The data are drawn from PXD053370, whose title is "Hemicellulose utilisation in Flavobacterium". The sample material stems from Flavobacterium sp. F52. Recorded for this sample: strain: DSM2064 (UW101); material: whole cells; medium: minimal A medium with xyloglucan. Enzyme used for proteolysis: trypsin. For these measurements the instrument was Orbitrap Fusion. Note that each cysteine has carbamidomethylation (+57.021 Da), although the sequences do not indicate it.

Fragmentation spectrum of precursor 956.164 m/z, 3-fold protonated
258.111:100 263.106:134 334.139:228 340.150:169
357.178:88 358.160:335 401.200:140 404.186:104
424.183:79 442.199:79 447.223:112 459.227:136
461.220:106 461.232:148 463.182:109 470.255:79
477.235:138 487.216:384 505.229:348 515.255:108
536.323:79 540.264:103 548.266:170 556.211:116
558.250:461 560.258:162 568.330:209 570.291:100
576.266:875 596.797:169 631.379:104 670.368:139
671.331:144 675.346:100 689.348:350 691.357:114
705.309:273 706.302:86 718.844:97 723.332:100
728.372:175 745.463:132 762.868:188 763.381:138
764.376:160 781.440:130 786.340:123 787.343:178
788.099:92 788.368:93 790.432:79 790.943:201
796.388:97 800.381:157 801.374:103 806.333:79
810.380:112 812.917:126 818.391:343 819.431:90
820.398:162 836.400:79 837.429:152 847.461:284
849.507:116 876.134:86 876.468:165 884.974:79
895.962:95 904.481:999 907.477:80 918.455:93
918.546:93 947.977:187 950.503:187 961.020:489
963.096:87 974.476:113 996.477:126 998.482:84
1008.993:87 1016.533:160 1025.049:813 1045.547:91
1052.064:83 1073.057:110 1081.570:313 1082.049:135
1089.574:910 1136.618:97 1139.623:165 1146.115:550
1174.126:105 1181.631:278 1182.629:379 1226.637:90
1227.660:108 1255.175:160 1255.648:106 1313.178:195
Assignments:
m/z 631.38: y5
m/z 790.43: y13^2
m/z 847.46: y14^2
m/z 904.48: y15^2
m/z 961.02: y16^2
m/z 1025.05: y17^2
m/z 1089.57: y18^2
m/z 1146.12: y19^2
m/z 1181.63: y20^2
m/z 1255.18: y21^2
m/z 358.16: b3
m/z 505.23: b4
m/z 576.27: b5
m/z 689.35: b6
m/z 818.39: b7
m/z 781.44: y13-H2O^2
m/z 895.96: y15-NH3^2
m/z 1016.53: y17-NH3^2
m/z 340.15: b3-H2O
m/z 487.22: b4-H2O
m/z 558.25: b5-H2O
m/z 671.33: b6-H2O
m/z 800.38: b7-H2O
m/z 477.24: a4
m/z 334.14: internal DFA
m/z 357.18: internal LNE
m/z 447.22: internal IDFA
m/z 723.33: internal PSYVFE
Putative IDs:
- EIDFALEQINNPSYVFEILNELKK (confidence 0.90)
Elemental formula: C132H204N30O41; Monoisotopic mass: 2865.4800 Da; Bond coverage: 10 of 23; Order not fixed by the main ion series: E1-D3, P12-L19, N20-K24